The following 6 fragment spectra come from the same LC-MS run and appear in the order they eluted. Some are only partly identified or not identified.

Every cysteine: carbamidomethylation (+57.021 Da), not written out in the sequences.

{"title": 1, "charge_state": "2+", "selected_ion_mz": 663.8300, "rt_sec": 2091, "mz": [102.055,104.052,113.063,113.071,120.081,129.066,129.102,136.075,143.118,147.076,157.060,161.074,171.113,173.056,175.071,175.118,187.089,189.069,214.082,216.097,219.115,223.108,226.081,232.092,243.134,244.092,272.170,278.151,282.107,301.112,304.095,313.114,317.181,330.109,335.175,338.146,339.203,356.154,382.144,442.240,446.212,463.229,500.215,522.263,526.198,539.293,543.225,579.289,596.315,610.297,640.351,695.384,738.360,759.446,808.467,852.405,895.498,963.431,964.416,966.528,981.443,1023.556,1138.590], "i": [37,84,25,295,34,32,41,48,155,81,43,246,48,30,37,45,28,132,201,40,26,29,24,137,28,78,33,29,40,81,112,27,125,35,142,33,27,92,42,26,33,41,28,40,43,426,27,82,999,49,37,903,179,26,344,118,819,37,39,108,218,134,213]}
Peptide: GMDGASIVGPP(ox)GPR, 0.70 or something else, 0.30
Neutral mass: 1325.645 Da
Peak annotations:
imm. M	104.052
internal GA	129.066
a2	161.074
internal DG	173.056
y1	175.118
b2	189.069
internal GAS	216.097
internal DGA	244.092
y2	272.170
b3	304.095
y4	442.240
y5-NH3	522.263
y5	539.293
y6-NH3	579.289
y6	596.315
y7	695.384
y8	808.467
y9	895.498
y10	966.528
y11	1023.556
y12	1138.590

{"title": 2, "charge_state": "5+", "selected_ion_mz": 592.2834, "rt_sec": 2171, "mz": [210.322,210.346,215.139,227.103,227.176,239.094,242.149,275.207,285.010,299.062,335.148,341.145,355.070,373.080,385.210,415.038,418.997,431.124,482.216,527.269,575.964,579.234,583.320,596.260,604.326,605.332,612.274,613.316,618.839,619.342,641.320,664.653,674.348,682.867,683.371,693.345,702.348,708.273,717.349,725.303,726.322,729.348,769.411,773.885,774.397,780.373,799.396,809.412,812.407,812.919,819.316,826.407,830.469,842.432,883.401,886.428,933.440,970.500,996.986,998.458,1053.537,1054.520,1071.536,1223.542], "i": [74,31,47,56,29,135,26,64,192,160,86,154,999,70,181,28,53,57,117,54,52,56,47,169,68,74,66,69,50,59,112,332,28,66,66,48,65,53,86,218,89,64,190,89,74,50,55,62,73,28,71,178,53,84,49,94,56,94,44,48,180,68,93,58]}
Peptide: SRYPHKPEIN(deam)STTHPGADLQENFCR as its M+2 isotope, 0.55 or SRYPHKPEINSTTHPGADLQ(deam)ENFCR as its M+2 isotope, 0.15 or SRYPHKPEINSTTHPGADLQENFCR as its M+3 isotope, 0.15
Neutral mass: 2956.381 Da (M+2 peak)
Peak annotations for the leading candidate:
y2	335.148
b6^2+	385.210
y3	482.216
y4-NH3	579.234
y4	596.260
a5	613.316
b5	641.320
y5-NH3	708.273
y5	725.303
b6	769.411

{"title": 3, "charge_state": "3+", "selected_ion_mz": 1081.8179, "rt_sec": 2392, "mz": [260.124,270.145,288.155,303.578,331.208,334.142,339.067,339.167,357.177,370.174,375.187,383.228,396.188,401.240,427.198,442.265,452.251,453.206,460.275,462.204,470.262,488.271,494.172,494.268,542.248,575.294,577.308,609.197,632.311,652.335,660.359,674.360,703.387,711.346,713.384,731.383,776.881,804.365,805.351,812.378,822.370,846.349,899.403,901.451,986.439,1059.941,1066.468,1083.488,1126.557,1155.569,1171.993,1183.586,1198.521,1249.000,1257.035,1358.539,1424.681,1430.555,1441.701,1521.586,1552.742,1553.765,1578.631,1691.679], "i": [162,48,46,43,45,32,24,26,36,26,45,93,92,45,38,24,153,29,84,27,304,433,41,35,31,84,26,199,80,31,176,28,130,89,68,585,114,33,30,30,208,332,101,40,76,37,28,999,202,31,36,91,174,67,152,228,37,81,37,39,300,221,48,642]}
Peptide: GPP(ox)GHLGVP(ox)GPQGPSGQP(ox)GYCDPSSCSAYGVR, 0.70 or something else, 0.30
Neutral mass: 3242.432 Da
Peak annotations:
internal GVP(ox)	270.145
b6^2+	288.155
y3	331.208
internal P(ox)GY	334.142
internal QGPS	370.174
internal LGVP(ox)	383.228
internal P(ox)GPQ	396.188
internal P(ox)GPQG	453.206
b5	462.204
internal P(ox)GYC	494.172
y4	494.268
y10^2+	542.248
b6	575.294
internal P(ox)GHLGV	577.308
internal P(ox)GYCD	609.197
b7	632.311
y6	652.335
a8	703.387
b8-H2O	713.384
b8	731.383
b17^2+	776.881
y7	812.378
y15^2+	846.349
y8	899.403
b10	901.451
y9	986.439
y10-NH3	1066.468
y10	1083.488
b12	1126.557
y22^2+	1171.993
b13	1183.586
y11	1198.521
y24^2+	1257.035
y12	1358.539
b16	1424.681
y13	1521.586
b17	1552.742
y14	1578.631
y15	1691.679

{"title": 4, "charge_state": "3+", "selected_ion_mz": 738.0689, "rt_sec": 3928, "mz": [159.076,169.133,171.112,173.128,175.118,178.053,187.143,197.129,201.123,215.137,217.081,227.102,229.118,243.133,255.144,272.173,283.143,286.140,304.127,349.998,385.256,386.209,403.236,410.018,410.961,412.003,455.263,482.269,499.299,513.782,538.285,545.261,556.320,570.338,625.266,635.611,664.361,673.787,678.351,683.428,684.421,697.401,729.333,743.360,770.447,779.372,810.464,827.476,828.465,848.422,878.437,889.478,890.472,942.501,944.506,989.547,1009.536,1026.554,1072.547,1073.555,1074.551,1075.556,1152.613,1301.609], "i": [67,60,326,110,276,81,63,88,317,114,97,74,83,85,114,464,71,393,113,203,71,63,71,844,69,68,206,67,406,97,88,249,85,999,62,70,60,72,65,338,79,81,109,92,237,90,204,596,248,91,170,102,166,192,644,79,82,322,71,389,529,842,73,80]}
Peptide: LGLGNNKITDIEN(deam)GSLANIPR as its M+2 isotope, 0.90
Formula: C94H160N28O33; Neutral mass: 2211.185 Da (M+2 peak)
Peak annotations:
b2	171.112
y1	175.118
y2-NH3	255.144
y2	272.173
y3	385.256
b5	455.263
y4-NH3	482.269
y4	499.299
b10^2+	513.782
y5	570.338
y6	683.428
b7	697.401
y7	770.447
y8	827.476
y9	942.501
b10-NH3	1009.536
b10	1026.554

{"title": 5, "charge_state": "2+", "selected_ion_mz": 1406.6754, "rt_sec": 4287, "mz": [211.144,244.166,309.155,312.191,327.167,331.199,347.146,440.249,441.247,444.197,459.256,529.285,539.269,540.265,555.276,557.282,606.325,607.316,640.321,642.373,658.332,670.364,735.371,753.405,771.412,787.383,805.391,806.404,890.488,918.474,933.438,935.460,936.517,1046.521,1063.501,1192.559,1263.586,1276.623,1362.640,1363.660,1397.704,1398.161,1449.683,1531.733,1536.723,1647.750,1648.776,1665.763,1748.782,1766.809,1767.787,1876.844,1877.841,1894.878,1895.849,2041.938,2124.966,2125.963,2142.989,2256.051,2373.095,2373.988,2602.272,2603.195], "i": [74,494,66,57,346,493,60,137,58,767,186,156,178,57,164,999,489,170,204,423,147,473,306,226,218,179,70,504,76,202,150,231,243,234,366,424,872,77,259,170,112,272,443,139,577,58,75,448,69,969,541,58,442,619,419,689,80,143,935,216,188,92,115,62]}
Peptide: LPTQN(deam)ITFQTESSVAEQEAEFQSPK as its M+2 isotope, 0.85 or something else, 0.15
Formula: C122H188N30O46; Neutral mass: 2811.336 Da (M+2 peak)
Peak annotations:
b2	211.144
y2	244.166
internal PTQ-H2O	309.155
b3	312.191
internal PTQ	327.167
y3	331.199
b4	440.249
y4-H2O	441.247
y4	459.256
b5	555.276
y5	606.325
y6	735.371
y7	806.404
y8	935.460
y9	1063.501
y10	1192.559
y11	1263.586
y12	1362.640
y13	1449.683
y14	1536.723
y15-H2O	1647.750
y15	1665.763
y16-H2O	1748.782
y16	1766.809
y17-H2O	1876.844
y17-NH3	1877.841
y17	1894.878
y18	2041.938
y19-H2O	2124.966
y19-NH3	2125.963
y19	2142.989
y20	2256.051

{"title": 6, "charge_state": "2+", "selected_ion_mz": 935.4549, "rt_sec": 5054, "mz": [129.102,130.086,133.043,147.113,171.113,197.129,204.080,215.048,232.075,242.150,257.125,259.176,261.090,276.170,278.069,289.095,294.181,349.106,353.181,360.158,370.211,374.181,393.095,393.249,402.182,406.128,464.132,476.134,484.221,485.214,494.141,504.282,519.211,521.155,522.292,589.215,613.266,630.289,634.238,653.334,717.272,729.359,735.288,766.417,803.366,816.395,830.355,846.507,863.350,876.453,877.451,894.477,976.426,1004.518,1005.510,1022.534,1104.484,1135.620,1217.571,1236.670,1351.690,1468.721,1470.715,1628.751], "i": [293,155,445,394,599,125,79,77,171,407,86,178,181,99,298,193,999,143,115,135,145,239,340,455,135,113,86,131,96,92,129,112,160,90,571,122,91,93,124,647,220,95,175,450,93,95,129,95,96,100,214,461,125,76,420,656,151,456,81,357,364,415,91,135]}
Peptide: LGACN(deam)DTLQQLMEVFK as its M+2 isotope, 0.75 or LGACNDTLQQLMEVFK as its M+3 isotope, 0.15
Neutral mass: 1868.895 Da (M+2 peak)
Peak annotations for the leading candidate:
y1-H2O	129.102
y1-NH3	130.086
imm. C(cam)	133.043
y1	147.113
b2	171.113
internal AC-CO	204.080
internal AC	232.075
b3	242.150
internal QQ	257.125
internal ME	261.090
y2-H2O	276.170
internal GAC	289.095
y2	294.181
internal MEV	360.158
internal LQQ	370.211
y3	393.249
b4	402.182
y4-H2O	504.282
y4	522.292
y5	653.334
y6	766.417
y7-NH3	877.451
y7	894.477
y8-H2O	1004.518
y8-NH3	1005.510
y8	1022.534
y9	1135.620
y10	1236.670
y11	1351.690

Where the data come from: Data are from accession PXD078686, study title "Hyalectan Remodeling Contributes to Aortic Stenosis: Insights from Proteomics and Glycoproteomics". Organism of origin: Homo sapiens. Recorded for this sample: material: aortic valve leaflet; extract: 4 M guanidine hydrochloride extract (core matrisome), deglycosylated. The digestion used trypsin. Instrument: Q Exactive HF (fragmentation by HCD).